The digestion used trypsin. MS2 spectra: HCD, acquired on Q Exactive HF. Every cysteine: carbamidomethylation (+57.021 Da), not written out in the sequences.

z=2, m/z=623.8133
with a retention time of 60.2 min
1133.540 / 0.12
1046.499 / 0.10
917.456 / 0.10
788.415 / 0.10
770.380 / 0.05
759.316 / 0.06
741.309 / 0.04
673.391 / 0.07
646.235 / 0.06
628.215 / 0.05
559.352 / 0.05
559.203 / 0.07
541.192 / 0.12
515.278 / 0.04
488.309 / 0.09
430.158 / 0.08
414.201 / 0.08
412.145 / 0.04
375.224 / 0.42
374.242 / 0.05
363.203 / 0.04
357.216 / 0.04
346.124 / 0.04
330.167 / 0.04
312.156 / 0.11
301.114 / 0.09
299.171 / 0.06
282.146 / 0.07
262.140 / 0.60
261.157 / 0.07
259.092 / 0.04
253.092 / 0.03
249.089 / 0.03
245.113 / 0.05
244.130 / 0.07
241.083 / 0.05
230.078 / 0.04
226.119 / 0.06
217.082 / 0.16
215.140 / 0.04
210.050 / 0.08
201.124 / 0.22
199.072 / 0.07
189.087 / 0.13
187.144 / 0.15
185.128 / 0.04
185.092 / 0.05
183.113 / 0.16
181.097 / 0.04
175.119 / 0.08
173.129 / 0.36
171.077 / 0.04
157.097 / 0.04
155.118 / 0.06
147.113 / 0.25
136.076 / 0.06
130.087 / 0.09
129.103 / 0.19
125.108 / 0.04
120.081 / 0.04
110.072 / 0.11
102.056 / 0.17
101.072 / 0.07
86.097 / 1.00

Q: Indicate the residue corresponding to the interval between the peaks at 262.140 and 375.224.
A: Between the peaks lies a gap of 113.084, matching leucine or isoleucine (L/I), for which the residue mass is 113.084.

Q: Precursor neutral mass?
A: That works out to 1245.612 Da: (m/z − 1.00728) × 2.

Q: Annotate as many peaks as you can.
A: {"y1": 147.113, "y2": 262.140, "y3": 375.224, "y4": 488.309, "y6": 673.391, "y7": 788.415, "y8": 917.456, "y9": 1046.499, "y10": 1133.540, "b2": 201.124, "b3": 330.167, "b7": 759.316, "y1-H2O": 129.103, "y1-NH3": 130.087, "y2-H2O": 244.130, "y2-NH3": 245.113, "y3-H2O": 357.216, "b2-H2O": 183.113, "b3-H2O": 312.156, "b7-H2O": 741.309, "a2": 173.129, "internal AI": 185.128, "internal SE-CO": 189.087, "internal SE-H2O": 199.072, "internal SE": 217.082, "internal DN": 230.078, "internal EE-H2O": 241.083, "internal EE": 259.092, "internal NAI": 299.171, "internal DNA": 301.114, "internal SEE": 346.124, "internal DNAI": 414.201, "internal EDNA": 430.158, "L/I immonium": 86.097, "E immonium": 102.056}

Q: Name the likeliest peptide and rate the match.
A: LSEEDNAILN(+0.98)K (high, 98%)

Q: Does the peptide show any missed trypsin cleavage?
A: Missed cleavages: none.

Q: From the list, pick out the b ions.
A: b2, b3 and b7.